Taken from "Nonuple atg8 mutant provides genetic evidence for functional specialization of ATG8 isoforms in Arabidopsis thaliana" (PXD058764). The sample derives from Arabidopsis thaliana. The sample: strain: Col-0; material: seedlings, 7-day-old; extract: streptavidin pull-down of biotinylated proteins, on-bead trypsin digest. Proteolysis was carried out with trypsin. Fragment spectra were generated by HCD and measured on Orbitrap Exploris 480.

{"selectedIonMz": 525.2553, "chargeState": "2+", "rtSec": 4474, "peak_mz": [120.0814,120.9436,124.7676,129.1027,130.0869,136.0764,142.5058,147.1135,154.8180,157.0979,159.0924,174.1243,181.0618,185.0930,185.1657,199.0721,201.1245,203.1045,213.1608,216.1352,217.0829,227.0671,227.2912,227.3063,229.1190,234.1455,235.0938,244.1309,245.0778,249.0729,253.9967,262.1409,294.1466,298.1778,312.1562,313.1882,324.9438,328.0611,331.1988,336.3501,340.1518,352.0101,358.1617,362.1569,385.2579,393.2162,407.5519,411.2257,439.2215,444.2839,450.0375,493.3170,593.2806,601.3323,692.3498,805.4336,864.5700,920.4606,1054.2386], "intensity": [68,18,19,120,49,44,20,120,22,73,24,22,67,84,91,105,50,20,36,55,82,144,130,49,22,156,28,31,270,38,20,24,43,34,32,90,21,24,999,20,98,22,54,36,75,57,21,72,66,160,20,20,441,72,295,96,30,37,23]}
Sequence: EDLVC[Methylthio]LPSK
Probability: 99%
Elemental formula: C44H76N10O15S2
Monoisotopic mass: 1048.4933 Da
Precursor error: +2.6 ppm
Share of listed intensity explained: 75%
Cleavages seen: 8 of 8
Precursor neutral mass: 1048.496 Da
Order not shown by the fragments: none
Ions assigned:
  147.1135 y1 +K
  234.1455 y2 +S
  331.1988 y3 +P
  444.2839 y4 +L
  593.2806 y5 +C[Methylthio]
  692.3498 y6 +V
  805.4336 y7 +L
  920.4606 y8 +D
  245.0778 b2 +ED
  358.1617 b3 +L
  129.1027 y1-18
  130.0869 y1-17
  216.1352 y2-18
  313.1882 y3-18
  227.0671 b2-18
  340.1518 b3-18
  439.2215 b4-18
  217.0829 a2
  157.0979 internal PS-28
  185.0930 internal PS
  185.1657 internal LV-28
  201.1245 internal DL-28
  213.1608 internal LV
  229.1190 internal DL
  249.0729 internal VC[Methylthio]
  298.1778 internal LPS
  362.1569 internal LVC[Methylthio]